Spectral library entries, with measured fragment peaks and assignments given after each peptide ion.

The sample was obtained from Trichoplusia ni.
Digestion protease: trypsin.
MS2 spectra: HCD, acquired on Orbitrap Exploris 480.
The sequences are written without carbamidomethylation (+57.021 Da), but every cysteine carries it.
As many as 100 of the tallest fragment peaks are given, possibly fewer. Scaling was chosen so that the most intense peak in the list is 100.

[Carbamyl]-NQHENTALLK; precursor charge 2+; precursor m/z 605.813
129.103 <36> [y1-H2O+]
130.087 <45> [y1-NH3+]
132.078 <15>
147.114 <100> [y1+]
149.655 <10>
156.891 <11>
158.057 <14> [b1+]
163.909 <10>
171.154 <12>
226.084 <11>
233.458 <10>
260.199 <66> [y2+]
266.429 <10>
277.670 <11>
373.283 <15> [y3+]
463.262 <35> [y8++]
510.270 <12>
518.287 <14> [y9-H2O++]
518.783 <27> [y9-NH3++]
532.284 <24>
552.220 <15> [b4+]
584.314 <28>
597.304 <30> [precursor-NH3++]
659.413 <18> [y6+]
666.329 <12>
749.303 <21> [b6-H2O+]
750.292 <14> [b6-NH3+]
767.314 <30> [b6+]
788.456 <42> [y7+]
795.339 <16>
820.339 <34> [b7-H2O+]
821.325 <22> [b7-NH3+]
838.351 <39> [b7+]
875.735 <12>
923.437 <14> [a8+]
925.518 <43> [y8+]
934.407 <17> [b8-NH3+]
951.438 <43> [b8+]
Conf.: 90%

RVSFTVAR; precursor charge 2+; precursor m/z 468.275
120.082 <4> [imm. F]
129.847 <4>
136.077 <4>
140.083 <5>
157.109 <13> [y1-H2O+]
158.094 <19> [y1-NH3+]
169.135 <15>
175.120 <67> [y1+]
197.130 <5>
211.157 <15>
229.131 <22> [y2-NH3+]
236.771 <4>
283.768 <3>
288.203 <3>
336.698 <4> [b6-H2O++]
345.227 <4> [y3+]
428.730 <4>
438.753 <5>
446.265 <16>
459.272 <10> [precursor-H2O++]
459.764 <100> [precursor-NH3++]
490.279 <5> [b4+]
573.320 <10> [b5-H2O+]
574.304 <4> [b5-NH3+]
591.328 <23> [b5+]
646.373 <5>
662.403 <20> [a6+]
673.373 <9> [b6-NH3+]
680.377 <42> [y6+]
690.399 <25> [b6+]
733.442 <23> [a7+]
744.408 <6> [b7-NH3+]
761.435 <28> [b7+]
779.446 <39> [y7+]
876.494 <18>
Conf.: 99%

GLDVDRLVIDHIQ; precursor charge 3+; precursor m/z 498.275
130.051 <5> [y1-NH3+]
143.119 <100> [a2+]
147.077 <15> [y1+]
171.114 <19> [b2+]
187.109 <5> [internal DV-CO]
197.167 <1>
201.124 <1> [internal LD-CO]
203.105 <2>
215.104 <2> [internal DV]
223.158 <2> [internal HI-CO]
225.099 <4> [internal DH-CO]
229.120 <2> [internal LD]
236.068 <3>
251.152 <4> [internal HI]
253.095 <6> [internal DH]
260.162 <11> [y2+]
286.141 <4> [b3+]
366.179 <8> [internal IDH]
367.721 <1>
371.217 <1>
397.222 <5> [y3+]
425.236 <3>
460.772 <3>
469.209 <1>
474.769 <7>
479.263 <2> [internal IDHI]
486.235 <3> [internal DVDR]
509.282 <1>
512.249 <4> [y4+]
518.286 <15>
523.279 <2>
531.311 <2>
532.284 <30>
554.813 <2> [y9++]
571.325 <2>
574.830 <3>
588.827 <5>
597.376 <2>
597.831 <1>
599.320 <2>
604.346 <6> [y10++]
625.336 <4> [y5+]
631.385 <2>
652.857 <2> [y11-H2O++]
653.352 <3> [y11-NH3++]
656.342 <3> [b6+]
661.861 <20> [y11++]
670.393 <2>
696.446 <1>
698.388 <6>
712.406 <5>
724.405 <2> [y6+]
734.440 <1>
741.430 <2> [a7+]
769.425 <3> [b7+]
783.476 <2>
811.473 <11>
828.500 <3>
837.486 <1> [y7+]
849.463 <2>
854.515 <2>
868.492 <1> [b8+]
926.501 <55>
948.529 <3>
1045.553 <3>
1063.561 <16>
1176.647 <1>
Conf.: 99%